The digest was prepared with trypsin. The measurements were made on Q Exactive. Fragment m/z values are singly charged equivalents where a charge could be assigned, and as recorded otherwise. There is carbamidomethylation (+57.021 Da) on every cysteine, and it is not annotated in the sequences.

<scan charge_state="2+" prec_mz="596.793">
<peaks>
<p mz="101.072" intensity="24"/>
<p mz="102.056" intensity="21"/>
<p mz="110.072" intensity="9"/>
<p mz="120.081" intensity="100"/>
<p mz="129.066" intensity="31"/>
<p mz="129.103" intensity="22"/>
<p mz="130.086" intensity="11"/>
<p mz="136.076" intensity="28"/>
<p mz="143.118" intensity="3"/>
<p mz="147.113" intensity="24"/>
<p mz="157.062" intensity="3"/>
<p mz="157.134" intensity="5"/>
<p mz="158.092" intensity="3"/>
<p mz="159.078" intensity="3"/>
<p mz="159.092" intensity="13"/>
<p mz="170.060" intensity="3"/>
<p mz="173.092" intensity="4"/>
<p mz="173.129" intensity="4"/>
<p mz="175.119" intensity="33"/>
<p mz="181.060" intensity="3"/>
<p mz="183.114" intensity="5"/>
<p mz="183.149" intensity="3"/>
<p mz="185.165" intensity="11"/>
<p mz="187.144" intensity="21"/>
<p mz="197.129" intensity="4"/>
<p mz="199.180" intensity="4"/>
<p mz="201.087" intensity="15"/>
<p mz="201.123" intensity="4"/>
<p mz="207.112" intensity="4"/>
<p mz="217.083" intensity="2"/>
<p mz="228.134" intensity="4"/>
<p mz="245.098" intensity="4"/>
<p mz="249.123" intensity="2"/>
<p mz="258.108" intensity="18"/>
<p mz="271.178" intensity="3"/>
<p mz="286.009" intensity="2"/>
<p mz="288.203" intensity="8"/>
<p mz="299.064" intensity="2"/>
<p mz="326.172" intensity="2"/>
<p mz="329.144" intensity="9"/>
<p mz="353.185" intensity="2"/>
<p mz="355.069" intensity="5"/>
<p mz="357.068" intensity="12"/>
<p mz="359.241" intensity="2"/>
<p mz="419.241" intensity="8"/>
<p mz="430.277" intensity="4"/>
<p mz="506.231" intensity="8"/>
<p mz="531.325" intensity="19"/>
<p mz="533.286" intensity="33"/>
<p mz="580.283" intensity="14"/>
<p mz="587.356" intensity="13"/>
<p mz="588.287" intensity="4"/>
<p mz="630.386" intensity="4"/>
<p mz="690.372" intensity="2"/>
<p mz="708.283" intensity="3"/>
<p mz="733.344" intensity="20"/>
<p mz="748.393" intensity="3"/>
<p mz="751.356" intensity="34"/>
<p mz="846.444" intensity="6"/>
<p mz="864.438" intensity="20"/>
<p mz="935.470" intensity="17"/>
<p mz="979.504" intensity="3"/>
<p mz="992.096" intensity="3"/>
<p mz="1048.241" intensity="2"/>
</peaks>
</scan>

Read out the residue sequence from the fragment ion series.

The precursor at m/z 596.793 with charge 2+ has a neutral mass of 1191.571 Da.

The y series is read from the C-terminus and starts from water plus a proton (19.018):
y1 175.119: +156.101 = R
y2 288.203: +113.084 = L/I
y3 419.241: +131.038 = M
y4 533.286: +114.045 = N
y ion 751.356: +218.070 = tentatively A + M(+15.99), or M + S, order unknown
y ion 864.438: +113.082 = L/I
y ion 935.470: +71.032 = A
Step from the last y ion to MH+: 257.11 = tentatively A + W, or E + Q, order unknown

b ladder, read from the N-terminal end, beginning with a proton (1.007):
b ion 129.066: +128.059 = tentatively Q, or A + G, order unknown
b ion 258.108: +129.042 = E
b ion 329.144: +71.036 = A

The steps fix [gap 128.059]EAL[gap 218.070]NMLR, where a mass stands for residues that they leave open. Leu and Ile weigh the same, so both are written L.

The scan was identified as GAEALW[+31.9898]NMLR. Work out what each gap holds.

The gap of 128.059 is GA, calculated 128.059.
The gap of 218.070 is W[+31.9898], calculated 218.069.
The peptide's calculated mass is 1191.571 Da.

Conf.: strong
Identified fragments: y1 = 175.119; y2 = 288.203; y3 = 419.241; y4 = 533.286; y5 = 751.356; y6 = 864.438; y7 = 935.470; b2 = 129.066; b3 = 258.108; b4 = 329.144; y1-NH3 = 158.092; y2-NH3 = 271.178; a2 = 101.072; imm. E = 102.056; imm. W = 159.092